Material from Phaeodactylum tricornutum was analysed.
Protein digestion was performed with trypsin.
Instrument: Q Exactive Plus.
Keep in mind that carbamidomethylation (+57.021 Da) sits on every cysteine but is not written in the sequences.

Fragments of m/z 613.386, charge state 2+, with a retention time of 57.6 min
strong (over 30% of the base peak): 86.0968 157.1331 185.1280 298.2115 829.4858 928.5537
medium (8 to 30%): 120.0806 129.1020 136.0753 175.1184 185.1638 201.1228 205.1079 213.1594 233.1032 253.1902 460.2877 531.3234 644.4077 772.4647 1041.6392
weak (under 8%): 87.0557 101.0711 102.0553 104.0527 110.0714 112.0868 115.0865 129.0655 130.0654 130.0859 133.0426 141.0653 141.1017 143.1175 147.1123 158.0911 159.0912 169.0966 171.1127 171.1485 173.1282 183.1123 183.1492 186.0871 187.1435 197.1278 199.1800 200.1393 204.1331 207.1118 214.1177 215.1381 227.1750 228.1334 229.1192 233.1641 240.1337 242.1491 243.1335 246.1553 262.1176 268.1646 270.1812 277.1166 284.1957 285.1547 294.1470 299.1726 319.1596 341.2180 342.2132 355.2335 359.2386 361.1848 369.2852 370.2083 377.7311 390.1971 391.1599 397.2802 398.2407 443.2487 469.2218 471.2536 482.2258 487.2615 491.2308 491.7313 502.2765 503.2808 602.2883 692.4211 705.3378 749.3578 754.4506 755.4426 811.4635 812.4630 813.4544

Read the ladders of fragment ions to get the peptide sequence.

With a charge of 2+, the precursor at m/z 613.386 amounts to 1224.757 Da as a neutral molecule.

From the C-terminus, the y series, with water plus one proton (19.018) as its origin:
y1 175.1184: +156.1006 = R
y2 246.1553: +71.0369 = A
y3 359.2386: +113.0833 = L/I
y4 460.2877: +101.0491 = T
y5 531.3234: +71.0357 = A
y6 644.4077: +113.0843 = L/I
y7 772.4647: +128.0570 = Q
y8 829.4858: +57.0211 = G
y9 928.5537: +99.0679 = V
y10 1041.6392: +113.0855 = L/I
Final y -> MH+: 184.13 = possibly A + L/I (order not shown)

Stepping through the b ions from the N-terminus, beginning from a proton (1.007):
b2 185.1280: +184.1207 = possibly A + L/I (order not shown)
b3 298.2115: +113.0835 = L/I
b4 397.2802: +99.0687 = V

Combined: (184.1207 Da)LVGQLATLAR. These steps give only the mass of each gap. L = Leu or Ile.

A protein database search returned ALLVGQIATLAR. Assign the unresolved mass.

AL accounts for the 184.1207 gap (calc. 184.121).
The whole peptide comes to 1224.755 Da, against 1224.757 measured.

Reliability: almost certain
Peak assignments: 86.0968: immonium L/I, 829.4858: y8, 185.1280: b2, 928.5537: y9, 298.2115: b3, 157.1331: a2, 531.3234: y5, 644.4077: y6, 185.1638: internal LV-CO, 175.1184: y1, 1041.6392: y10, 772.4647: y7, 213.1594: internal LV, 460.2877: y4, 186.0871: internal GQ, 101.0711: immonium Q, 285.1547: internal VGQ, 246.1553: y2, 812.4630: y8-NH3, 227.1750: internal LL, 299.1726: internal GQI, 199.1800: internal LL-CO, 369.2852: a4, 359.2386: y3, 215.1381: internal TL, 242.1491: internal QI, 158.0911: y1-NH3, 197.1278: internal TL-H2O, 398.2407: internal LVGQ, 342.2132: y3-NH3, 397.2802: b4, 755.4426: y7-NH3, 370.2083: internal GQIA, 270.1812: internal LVG, 112.0868: immonium R-NH3, 187.1435: internal TL-CO, 754.4506: y7-H2O, 377.7311: y7-H2O^2